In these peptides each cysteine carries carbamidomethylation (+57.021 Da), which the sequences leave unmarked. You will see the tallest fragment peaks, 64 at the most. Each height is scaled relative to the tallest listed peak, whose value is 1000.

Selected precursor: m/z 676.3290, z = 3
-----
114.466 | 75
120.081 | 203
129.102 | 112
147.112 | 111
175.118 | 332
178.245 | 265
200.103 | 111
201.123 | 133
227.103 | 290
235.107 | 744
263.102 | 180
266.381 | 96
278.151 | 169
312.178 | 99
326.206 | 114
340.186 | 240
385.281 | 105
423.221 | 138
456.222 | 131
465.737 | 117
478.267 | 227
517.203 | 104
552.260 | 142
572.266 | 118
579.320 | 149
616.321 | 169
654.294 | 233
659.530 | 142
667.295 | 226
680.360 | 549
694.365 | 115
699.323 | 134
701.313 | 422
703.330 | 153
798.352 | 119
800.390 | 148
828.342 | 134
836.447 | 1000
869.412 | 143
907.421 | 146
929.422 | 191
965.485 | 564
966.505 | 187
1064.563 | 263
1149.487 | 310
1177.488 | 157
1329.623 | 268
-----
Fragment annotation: immonium F 120.081, y1-18 129.102, y1 147.112, int. VT 201.123, int. PE 227.103, a2 235.107, b2 263.102, y2 278.151, int. PEL 340.186, y4 478.267, y5 579.320, y6 680.360, int. PELTME 701.313, b6 703.330, y8 836.447, y9 965.485, y10 1064.563, b12-18 1329.623
What it could be:
  DFPELTMEVEGVTTSIMK (99%)
Modifications: none; Monoisotopic mass: 2025.9639 Da; Bonds covered: 10 of 17; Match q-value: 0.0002; Organism: Caenorhabditis elegans; Precursor neutral mass: 2025.965 Da; Order not shown by the fragments: D1-F2, P3-T6, M7-E8, G11-V12, S15-I16

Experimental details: Taxonomy: Caenorhabditis elegans. The study asks how two protective Pseudomonas isolates from the natural C. elegans microbiota change the host proteome. Wild-type worms were raised on peptone-free medium plates with lawns of P. lurida MYb11, P. fluorescens MYb115 or the control E. coli OP50, and were harvested as young adults, with four biological replicates per diet. Sample conditions: material: whole body; genotype: wild type; treatment: Pseudomonas lurida MYb11; time: 12 h post L4 (young adult); medium: peptone-free medium plates. Enzymatic digestion was performed using trypsin. Spectra were acquired by HCD fragmentation; the instrument was Orbitrap Fusion Lumos.